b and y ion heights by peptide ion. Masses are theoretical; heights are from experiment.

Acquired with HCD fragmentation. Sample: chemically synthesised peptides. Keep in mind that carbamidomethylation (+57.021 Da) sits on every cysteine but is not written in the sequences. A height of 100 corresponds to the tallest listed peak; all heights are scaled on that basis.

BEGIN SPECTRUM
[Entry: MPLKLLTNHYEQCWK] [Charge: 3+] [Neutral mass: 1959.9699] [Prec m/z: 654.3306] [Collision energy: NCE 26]
#M/Z | rel. int. | ion
147.113 | 19 | y1
229.101 | 15 | b2
333.192 | 8 | y2
342.185 | 27 | b3
457.197 | 3 | y6++
470.280 | 12 | b4
493.223 | 5 | y3
524.802 | 37 | b9++
525.727 | 20 | y7++
582.748 | 5 | y8++
583.364 | 7 | b5
606.334 | 19 | b10++
621.281 | 15 | y4
633.272 | 17 | y9++
670.855 | 12 | b11++
689.814 | 20 | y10++
696.448 | 7 | b6
734.884 | 14 | b12++
746.356 | 68 | y11++
750.324 | 39 | y5
797.495 | 5 | b7
810.404 | 49 | y12++
814.900 | 12 | b13++
866.946 | 53 | y13++
907.939 | 10 | b14++
911.538 | 8 | b8
913.387 | 44 | y6
915.472 | 100 | y14++
1050.446 | 5 | y7
1164.489 | 2 | y8
1265.537 | 5 | y9
END SPECTRUM

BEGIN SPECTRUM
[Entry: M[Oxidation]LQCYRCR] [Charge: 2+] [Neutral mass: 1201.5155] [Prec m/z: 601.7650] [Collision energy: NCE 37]
#M/Z | rel. int. | ion
175.119 | 73 | y1
261.127 | 9 | b2
335.150 | 55 | y2
407.676 | 9 | y5++
471.705 | 36 | y6++
528.247 | 100 | y7++
814.345 | 9 | y5
END SPECTRUM

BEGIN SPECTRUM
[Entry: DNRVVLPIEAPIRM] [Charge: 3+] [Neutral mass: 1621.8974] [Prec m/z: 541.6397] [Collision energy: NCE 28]
#M/Z | rel. int. | ion
150.058 | 2 | y1
258.652 | 20 | y4++
292.661 | 4 | b5++
294.170 | 4 | y5++
306.159 | 7 | y2
349.203 | 10 | b6++
386.178 | 1 | b3
397.730 | 75 | b7++
419.243 | 3 | y3
454.272 | 5 | b8++
463.760 | 44 | y8++
485.247 | 6 | b4
516.296 | 58 | y4
518.793 | 13 | b9++
520.302 | 4 | y9++
554.311 | 3 | b10++
584.315 | 33 | b5
587.333 | 43 | y5
697.399 | 100 | b6
716.376 | 82 | y6
829.460 | 14 | y7
907.536 | 15 | b8
926.513 | 22 | y8
1036.579 | 6 | b9
1107.616 | 2 | b10
END SPECTRUM

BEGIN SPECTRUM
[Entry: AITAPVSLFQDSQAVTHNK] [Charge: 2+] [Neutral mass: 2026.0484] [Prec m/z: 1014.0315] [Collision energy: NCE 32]
#M/Z | rel. int. | ion
185.128 | 67 | b2
261.156 | 39 | y2
286.176 | 100 | b3
357.213 | 20 | b4
398.215 | 41 | y3
499.262 | 89 | y4
598.331 | 18 | y5
669.368 | 24 | y6
737.868 | 20 | y13++
787.402 | 12 | y14++
835.928 | 91 | y15++
884.458 | 62 | y8
999.485 | 45 | y9
1127.544 | 52 | y10
1274.612 | 88 | y11
1387.696 | 27 | y12
END SPECTRUM

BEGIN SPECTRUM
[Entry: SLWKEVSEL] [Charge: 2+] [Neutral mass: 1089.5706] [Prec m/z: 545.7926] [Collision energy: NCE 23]
#M/Z | rel. int. | ion
132.102 | 37 | y1
201.123 | 46 | b2
261.145 | 6 | y2
348.177 | 11 | y3
387.203 | 6 | b3
415.724 | 2 | b7++
445.735 | 18 | y7++
447.245 | 1 | y4
480.245 | 11 | b8++
502.277 | 4 | y8++
515.298 | 1 | b4
576.288 | 3 | y5
644.340 | 5 | b5
704.383 | 18 | y6
743.409 | 26 | b6
830.441 | 20 | b7
890.462 | 100 | y7
959.483 | 51 | b8
END SPECTRUM

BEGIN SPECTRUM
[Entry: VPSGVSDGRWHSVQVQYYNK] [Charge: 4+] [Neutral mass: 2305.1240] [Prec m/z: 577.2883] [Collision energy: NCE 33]
#M/Z | rel. int. | ion
147.113 | 68 | y1
197.128 | 39 | b2
261.156 | 79 | y2
341.182 | 26 | b4
422.547 | 14 | y10+++
424.219 | 67 | y3
428.220 | 22 | b9++
471.738 | 6 | y7++
498.248 | 9 | b14+++
521.259 | 6 | b10++
555.615 | 26 | y13+++
587.282 | 100 | y4
589.789 | 18 | b11++
633.305 | 62 | b12++
642.309 | 16 | b7
674.998 | 14 | y17+++
682.839 | 6 | b13++
699.331 | 7 | b8
704.008 | 38 | y18+++
715.341 | 67 | y5
726.357 | 9 | y11++
736.359 | 34 | y19+++
746.868 | 54 | b14++
814.409 | 58 | y6
832.918 | 24 | y13++
860.432 | 9 | b16++
890.432 | 16 | y14++
933.948 | 61 | y15++
942.468 | 62 | y7
1011.993 | 24 | y17++
1041.536 | 15 | y8
1055.509 | 41 | y18++
1128.568 | 15 | y9
END SPECTRUM

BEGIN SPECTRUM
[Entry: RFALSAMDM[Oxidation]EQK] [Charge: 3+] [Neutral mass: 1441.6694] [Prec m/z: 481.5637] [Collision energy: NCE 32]
#M/Z | rel. int. | ion
147.113 | 21 | y1
275.171 | 15 | y2
288.169 | 2 | b5++
304.177 | 8 | b2
375.214 | 71 | b3
399.162 | 7 | y6++
404.214 | 8 | y3
488.298 | 61 | b4
551.249 | 22 | y4
575.330 | 61 | b5
646.367 | 100 | b6
666.276 | 76 | y5
777.408 | 7 | b7
797.317 | 45 | y6
868.354 | 12 | y7
892.435 | 9 | b8
955.386 | 7 | y8
END SPECTRUM

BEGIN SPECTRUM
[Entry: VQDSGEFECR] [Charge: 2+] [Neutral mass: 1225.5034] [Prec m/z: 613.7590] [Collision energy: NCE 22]
#M/Z | rel. int. | ion
175.119 | 2 | y1
228.134 | 72 | b2
335.150 | 8 | y2
343.161 | 17 | b3
430.193 | 7 | b4
464.192 | 7 | y3
487.215 | 2 | b5
564.225 | 30 | y9++
611.261 | 16 | y4
616.257 | 5 | b6
740.303 | 5 | y5
763.326 | 2 | b7
797.325 | 15 | y6
884.357 | 20 | y7
892.368 | 2 | b8
999.384 | 100 | y8
1127.442 | 2 | y9
END SPECTRUM

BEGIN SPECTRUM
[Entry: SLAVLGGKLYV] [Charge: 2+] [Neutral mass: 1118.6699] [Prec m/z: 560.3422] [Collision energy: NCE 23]
#M/Z | rel. int. | ion
118.086 | 21 | y1
201.123 | 38 | b2
272.160 | 67 | b3
281.150 | 13 | y2
363.729 | 4 | b8++
371.229 | 57 | b4
424.766 | 6 | y8++
460.284 | 4 | y9++
484.313 | 19 | b5
579.350 | 16 | y5
636.372 | 100 | y6
726.451 | 7 | b8
749.456 | 97 | y7
839.535 | 35 | b9
848.524 | 27 | y8
919.561 | 33 | y9
1002.598 | 33 | b10
END SPECTRUM

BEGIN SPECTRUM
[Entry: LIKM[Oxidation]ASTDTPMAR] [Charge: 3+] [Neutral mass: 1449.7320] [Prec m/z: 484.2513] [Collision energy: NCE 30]
#M/Z | rel. int. | ion
175.119 | 9 | y1
227.175 | 9 | b2
237.628 | 39 | y4++
246.156 | 7 | y2
288.152 | 5 | y5++
330.691 | 2 | b6++
355.270 | 2 | b3
377.197 | 16 | y3
438.728 | 5 | b8++
474.249 | 100 | y4
489.252 | 3 | b9++
502.306 | 2 | b4
573.343 | 5 | b5
575.297 | 24 | y5
612.789 | 16 | y11++
660.375 | 3 | b6
669.331 | 4 | y12++
690.324 | 16 | y6
761.423 | 1 | b7
791.372 | 7 | y7
876.450 | 4 | b8
878.404 | 2 | y8
949.441 | 3 | y9
1096.476 | 1 | y10
END SPECTRUM

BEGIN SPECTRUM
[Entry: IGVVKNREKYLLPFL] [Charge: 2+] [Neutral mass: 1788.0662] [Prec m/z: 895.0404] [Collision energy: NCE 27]
#M/Z | rel. int. | ion
171.113 | 2 | b2
270.181 | 8 | b3
279.170 | 14 | y2
369.250 | 3 | b4
376.223 | 100 | y3
489.307 | 14 | y4
512.817 | 1 | b9++
594.348 | 3 | b10++
650.890 | 21 | b11++
707.432 | 99 | b12++
710.919 | 2 | y11++
755.959 | 20 | b13++
760.453 | 2 | y12++
767.489 | 2 | b7
809.988 | 1 | y13++
829.493 | 24 | b14++
838.498 | 5 | y14++
896.531 | 3 | b8
1024.626 | 7 | b9
1187.690 | 5 | b10
1292.736 | 3 | y10
1300.774 | 15 | b11
1413.858 | 84 | b12
1420.831 | 2 | y11
END SPECTRUM

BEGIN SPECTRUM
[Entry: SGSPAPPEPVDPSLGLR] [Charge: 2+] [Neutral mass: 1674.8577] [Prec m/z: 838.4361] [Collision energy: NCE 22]
#M/Z | rel. int. | ion
175.119 | 1 | y1
345.224 | 1 | y3
400.183 | 15 | b5
497.235 | 3 | b6
638.848 | 100 | y12++
642.393 | 11 | y6
722.893 | 30 | y14++
757.420 | 4 | y7
766.409 | 6 | y15++
919.452 | 2 | b10
953.541 | 12 | y9
1034.479 | 6 | b11
1179.637 | 6 | y11
1276.690 | 20 | y12
1347.727 | 1 | y13
END SPECTRUM

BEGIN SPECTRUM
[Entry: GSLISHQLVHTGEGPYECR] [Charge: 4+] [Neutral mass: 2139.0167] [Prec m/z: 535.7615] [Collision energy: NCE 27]
#M/Z | rel. int. | ion
145.061 | 7 | b2
175.119 | 3 | y1
258.145 | 4 | b3
335.150 | 20 | y2
362.658 | 17 | y5++
391.169 | 3 | y6++
464.192 | 44 | y3
534.724 | 1 | y9++
561.595 | 7 | y14+++
587.322 | 3 | b11++
590.606 | 18 | y15+++
603.254 | 2 | y10++
627.255 | 32 | y4
628.300 | 31 | y16+++
665.995 | 28 | y17+++
680.354 | 14 | b13++
708.865 | 100 | b14++
724.308 | 2 | y5
757.392 | 2 | b15++
773.359 | 2 | y13++
781.330 | 4 | y6
838.923 | 6 | b16++
885.405 | 5 | y15++
935.531 | 3 | b9
967.394 | 4 | y8
1068.442 | 4 | y9
END SPECTRUM

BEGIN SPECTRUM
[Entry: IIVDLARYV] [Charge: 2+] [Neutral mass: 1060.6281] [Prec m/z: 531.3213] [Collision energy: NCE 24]
#M/Z | rel. int. | ion
118.086 | 2 | y1
227.175 | 49 | b2
281.150 | 2 | y2
326.244 | 5 | b3
391.250 | 2 | b7++
418.237 | 5 | y7++
437.251 | 2 | y3
441.271 | 4 | b4
472.782 | 3 | b8++
474.779 | 1 | y8++
508.288 | 10 | y4
554.355 | 2 | b5
621.372 | 9 | y5
736.399 | 33 | y6
781.493 | 5 | b7
835.467 | 100 | y7
944.556 | 3 | b8
948.551 | 7 | y8
END SPECTRUM